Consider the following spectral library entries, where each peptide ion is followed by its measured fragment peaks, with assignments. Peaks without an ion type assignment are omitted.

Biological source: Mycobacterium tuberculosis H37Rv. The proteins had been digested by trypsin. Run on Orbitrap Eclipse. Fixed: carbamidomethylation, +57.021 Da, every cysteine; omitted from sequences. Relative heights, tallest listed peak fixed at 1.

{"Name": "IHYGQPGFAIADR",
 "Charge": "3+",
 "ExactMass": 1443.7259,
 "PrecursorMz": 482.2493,
 "mass": [110.071,120.081,136.076,155.081,175.119,251.150,273.120,290.147,301.130,344.158,348.677,361.184,377.187,414.215,423.728,474.268,486.211,545.305,571.297,599.294,692.372,749.393,753.367,846.441,900.434],
 "intensity": [0.10,0.64,0.14,0.08,0.49,0.31,0.07,0.07,0.07,0.11,0.07,0.57,0.08,0.18,0.09,0.67,0.11,1.00,0.11,0.73,0.49,0.31,0.39,0.08,0.10],
 "ion": ["imm(H)","imm(F)","imm(Y)","int. PG","y1","b2","y2-NH3","y2","int. HY","y3-NH3","b6(2+)","y3","b7(2+)","b3","y8(2+)","y4","int. HYGQ","y5","a5","b5","y6","y7","b7","y8","b8"]}
Confidence: firm

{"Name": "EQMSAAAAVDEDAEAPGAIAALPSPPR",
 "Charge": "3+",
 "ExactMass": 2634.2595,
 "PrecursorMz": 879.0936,
 "mass": [155.081,226.118,240.097,245.077,258.108,316.113,339.203,352.197,360.103,369.224,371.139,410.240,459.171,481.277,529.212,553.310,573.835,600.246,618.260,666.394,671.281,689.292,737.432,742.318,760.331,808.468,841.384,859.397,921.552,992.594,1049.609,1146.662,1217.696],
 "intensity": [0.07,0.22,0.07,0.06,0.07,0.05,0.08,0.05,0.09,0.13,0.05,0.08,0.06,0.13,0.07,0.88,0.10,0.11,0.05,0.23,0.10,0.11,0.34,0.11,0.14,0.44,0.06,0.11,0.20,0.06,0.13,1.00,0.13],
 "ion": ["int. PG","int. APG","b2-H2O","int. DE","b2","int. EDA","int. PGAI","y3-NH3","int. DED","y3","b3-H2O","int. PGAIA","int. VDED","int. PGAIAA","b5-H2O","y5","y12(2+)","b6-H2O","b6","y6","b7-H2O","b7","y7","b8-H2O","b8","y8","b9-H2O","b9","y9","y10","y11","y12","y13"]}
Confidence: firm

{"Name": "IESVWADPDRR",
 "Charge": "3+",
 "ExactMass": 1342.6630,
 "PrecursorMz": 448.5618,
 "mass": [159.092,166.114,175.119,215.139,243.134,272.154,331.220,458.226,526.280,543.303,551.281,615.795],
 "intensity": [0.53,0.20,0.95,0.56,0.27,1.00,0.36,0.19,0.21,0.18,0.34,0.17],
 "ion": ["imm(W)","y2(2+)","y1","a2","b2","y4(2+)","y2","y7(2+)","y4-NH3","y4","y9(2+)","y10(2+)"]}
Confidence: firm